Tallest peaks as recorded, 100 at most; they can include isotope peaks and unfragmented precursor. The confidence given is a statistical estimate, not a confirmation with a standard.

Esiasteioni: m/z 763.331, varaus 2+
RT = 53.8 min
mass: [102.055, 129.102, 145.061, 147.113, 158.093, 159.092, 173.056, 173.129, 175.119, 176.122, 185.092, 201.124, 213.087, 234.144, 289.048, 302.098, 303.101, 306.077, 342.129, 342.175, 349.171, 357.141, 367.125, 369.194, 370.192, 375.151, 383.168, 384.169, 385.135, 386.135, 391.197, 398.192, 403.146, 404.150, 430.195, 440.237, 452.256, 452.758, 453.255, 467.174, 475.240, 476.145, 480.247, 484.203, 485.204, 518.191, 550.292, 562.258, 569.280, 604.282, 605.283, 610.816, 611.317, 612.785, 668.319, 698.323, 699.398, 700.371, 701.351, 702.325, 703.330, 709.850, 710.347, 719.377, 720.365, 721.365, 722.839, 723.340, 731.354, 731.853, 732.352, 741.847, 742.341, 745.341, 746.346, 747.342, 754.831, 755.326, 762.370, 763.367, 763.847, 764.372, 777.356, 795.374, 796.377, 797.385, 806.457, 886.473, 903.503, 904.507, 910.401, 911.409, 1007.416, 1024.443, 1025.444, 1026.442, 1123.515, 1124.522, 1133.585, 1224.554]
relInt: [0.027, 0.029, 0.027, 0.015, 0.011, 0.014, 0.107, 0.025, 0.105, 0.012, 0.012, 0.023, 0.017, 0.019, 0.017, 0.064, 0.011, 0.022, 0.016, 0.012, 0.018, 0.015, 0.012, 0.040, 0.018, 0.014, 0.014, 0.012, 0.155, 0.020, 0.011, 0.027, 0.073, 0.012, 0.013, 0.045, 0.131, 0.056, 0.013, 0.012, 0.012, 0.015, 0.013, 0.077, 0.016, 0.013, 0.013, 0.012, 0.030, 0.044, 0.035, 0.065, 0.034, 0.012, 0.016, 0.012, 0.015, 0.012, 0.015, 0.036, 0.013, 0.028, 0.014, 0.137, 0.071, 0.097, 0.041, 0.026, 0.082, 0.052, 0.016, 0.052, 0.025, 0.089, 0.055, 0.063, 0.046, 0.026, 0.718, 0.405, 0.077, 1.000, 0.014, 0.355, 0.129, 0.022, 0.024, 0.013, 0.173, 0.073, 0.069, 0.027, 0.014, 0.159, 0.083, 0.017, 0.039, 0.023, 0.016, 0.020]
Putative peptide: [Carbamyl]-EETVNDPEEAGHR (99%)
Molecular formula: C60H92N20O27
Calculated monoisotopic mass: 1524.6441 Da
Backbone bonds with an ion: 11 of 12
Taxon: Homo sapiens
Residues whose order the peaks leave open: G11-H12
Ion assignments:
- 102.055: imm(E)
- 145.061: a1
- 158.093: y1-NH3
- 173.056: b1
- 173.129: internal TV-CO
- 175.119: y1
- 176.122: y1 isotope
- 185.092: internal DP-CO
- 201.124: internal TV
- 213.087: internal DP
- 302.098: b2
- 303.101: b2 isotope
- 342.129: internal DPE
- 369.194: y3
- 375.151: a3
- 385.135: b3-H2O
- 386.135: b3-H2O isotope
- 398.192: y7++
- 403.146: b3
- 404.150: b3 isotope
- 430.195: internal TVND
- 440.237: y4
- 484.203: b4-H2O
- 485.204: b4-H2O isotope
- 562.258: y10++
- 569.280: y5
- 612.785: y11++
- 698.323: y6
- 777.356: y7-H2O
- 795.374: y7
- 796.377: y7 isotope
- 797.385: y7 2nd isotope
- 910.401: y8
- 911.409: y8 isotope
- 1007.416: y9-NH3
- 1024.443: y9
- 1025.444: y9 isotope
- 1026.442: y9 2nd isotope
- 1123.515: y10
- 1124.522: y10 isotope
- 1224.554: y11

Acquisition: The sample material stems from Homo sapiens. Sample conditions: material: cell line; strain: KURAMOCHI. The peptides come from proteins digested with trypsin. For these spectra the fragmentation method was HCD.